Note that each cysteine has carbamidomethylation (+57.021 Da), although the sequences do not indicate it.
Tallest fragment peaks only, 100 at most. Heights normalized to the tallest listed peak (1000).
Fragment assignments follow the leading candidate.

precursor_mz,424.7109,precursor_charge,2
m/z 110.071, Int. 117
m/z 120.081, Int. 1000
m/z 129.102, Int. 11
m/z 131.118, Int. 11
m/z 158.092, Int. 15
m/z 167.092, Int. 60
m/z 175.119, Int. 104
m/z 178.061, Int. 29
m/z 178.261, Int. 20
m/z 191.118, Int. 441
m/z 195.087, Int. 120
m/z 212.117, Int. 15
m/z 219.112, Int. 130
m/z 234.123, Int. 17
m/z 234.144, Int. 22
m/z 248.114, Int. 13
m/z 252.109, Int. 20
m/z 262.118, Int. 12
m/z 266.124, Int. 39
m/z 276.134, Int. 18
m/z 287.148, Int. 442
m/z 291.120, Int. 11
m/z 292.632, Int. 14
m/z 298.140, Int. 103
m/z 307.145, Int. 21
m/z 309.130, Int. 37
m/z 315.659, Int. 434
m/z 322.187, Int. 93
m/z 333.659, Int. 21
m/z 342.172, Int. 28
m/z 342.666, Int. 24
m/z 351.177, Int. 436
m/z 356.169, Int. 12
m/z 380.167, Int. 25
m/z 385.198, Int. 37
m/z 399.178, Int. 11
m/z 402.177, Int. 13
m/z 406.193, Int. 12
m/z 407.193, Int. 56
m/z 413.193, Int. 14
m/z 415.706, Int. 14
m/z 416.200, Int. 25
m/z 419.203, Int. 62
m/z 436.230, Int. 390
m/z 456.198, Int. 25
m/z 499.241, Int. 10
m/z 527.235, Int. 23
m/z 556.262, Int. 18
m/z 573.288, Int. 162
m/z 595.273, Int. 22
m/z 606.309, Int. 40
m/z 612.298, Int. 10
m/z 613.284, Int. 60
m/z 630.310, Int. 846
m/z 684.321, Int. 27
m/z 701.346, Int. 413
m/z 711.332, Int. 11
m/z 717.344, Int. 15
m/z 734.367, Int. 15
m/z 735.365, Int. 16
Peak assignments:
175.119 y1 +R
322.187 y2 +F
436.230 y3 +N
573.288 y4 +H
287.148 y4²⁺
630.310 y5 +G
315.659 y5²⁺
701.346 y6 +A
351.177 y6²⁺
219.112 b2 +FA
276.134 b3 +G
413.193 b4 +H
527.235 b5 +N
158.092 y1-NH3
419.203 y3-NH3
556.262 y4-NH3
613.284 y5-NH3
307.145 y5-NH3²⁺
684.321 y6-NH3
342.666 y6-NH3²⁺
191.118 a2
385.198 a4
499.241 a5
415.706 precursor-H2O²⁺
416.200 precursor-NH3²⁺
167.092 internal GH-CO
195.087 internal GH
234.123 internal NF-CO
252.109 internal HN
262.118 internal NF
266.124 internal AGH
309.130 internal GHN
380.167 internal AGHN
399.178 internal HNF
456.198 internal GHNF
110.071 H immonium
120.081 F immonium
Top hit: FAGHNFR, probability 0.99
Error: -2.0 ppm
Intensity explained: 92%
From protein: phosphopyruvate hydratase (ENO2, A0A096MTX5)
Residues: 423-429
Precursor neutral mass: 847.407 Da
Residues the ladder does not order: none

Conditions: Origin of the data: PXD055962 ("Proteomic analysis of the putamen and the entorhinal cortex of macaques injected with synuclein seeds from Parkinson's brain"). Sample conditions: organism: Papio (baboon). Digestion of the proteins employed trypsin. Which instrument and fragmentation? Orbitrap Fusion Lumos and HCD.